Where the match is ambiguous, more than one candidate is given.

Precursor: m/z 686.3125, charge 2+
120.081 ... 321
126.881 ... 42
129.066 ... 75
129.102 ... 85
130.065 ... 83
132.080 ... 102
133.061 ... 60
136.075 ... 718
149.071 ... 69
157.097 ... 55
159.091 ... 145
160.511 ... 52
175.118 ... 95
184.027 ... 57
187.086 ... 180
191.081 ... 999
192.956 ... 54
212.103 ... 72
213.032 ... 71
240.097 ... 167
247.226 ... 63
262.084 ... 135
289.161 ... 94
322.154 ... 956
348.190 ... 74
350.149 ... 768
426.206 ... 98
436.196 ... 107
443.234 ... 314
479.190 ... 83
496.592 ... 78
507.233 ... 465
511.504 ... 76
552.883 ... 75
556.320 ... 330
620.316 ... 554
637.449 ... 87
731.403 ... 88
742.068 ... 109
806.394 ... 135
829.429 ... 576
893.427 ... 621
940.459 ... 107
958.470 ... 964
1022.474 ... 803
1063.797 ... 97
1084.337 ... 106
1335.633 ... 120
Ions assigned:
| m/z | ion |
|---|---|
| 175.118 | y1 +R |
| 289.161 | y2 +N |
| 436.196 | y3 +M(ox) |
| 507.233 | y4 +A |
| 620.316 | y5 +I |
| 806.394 | y6 +W |
| 893.427 | y7 +S |
| 1022.474 | y8 +E |
| 350.149 | b2 +YW |
| 479.190 | b3 +E |
| 443.234 | y4-CH4SO |
| 556.320 | y5-CH4SO |
| 829.429 | y7-CH4SO |
| 958.470 | y8-CH4SO |
| 322.154 | a2 |
| 262.084 | int. M(ox)N |
| 136.075 | imm Y |
| 159.091 | imm W |
Possible sequences:
1) YWESWIAM(ox)NR: very high
PTMs: oxidation on M8; Elemental formula: C63H86N16O17S; Precursor error: +2.0 ppm; Matched intensity: 68%; Cleavages seen: 8 of 9; Protein: Poly(3-hydroxyalkanoate) polymerase subunit PhaE (THSYN_06905, A0A2K8UGH2); Taxon: Candidatus Thiodictyon; Stretches of unproven order: Y1-W2

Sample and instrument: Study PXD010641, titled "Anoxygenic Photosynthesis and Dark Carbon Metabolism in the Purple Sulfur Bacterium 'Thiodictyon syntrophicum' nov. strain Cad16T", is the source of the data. The analysed material came from Candidatus Thiodictyon syntrophicum str. Cad16. Conditions of this sample: strain: Cad16T; genome: GCA_002813775.1; material: cells from in situ dialysis bag culture; medium: autotrophic Pfennig's medium II; setting: Lake Cadagno chemocline, in situ. The digesting enzyme was trypsin. Note that the data were acquired on Q Exactive with HCD fragmentation.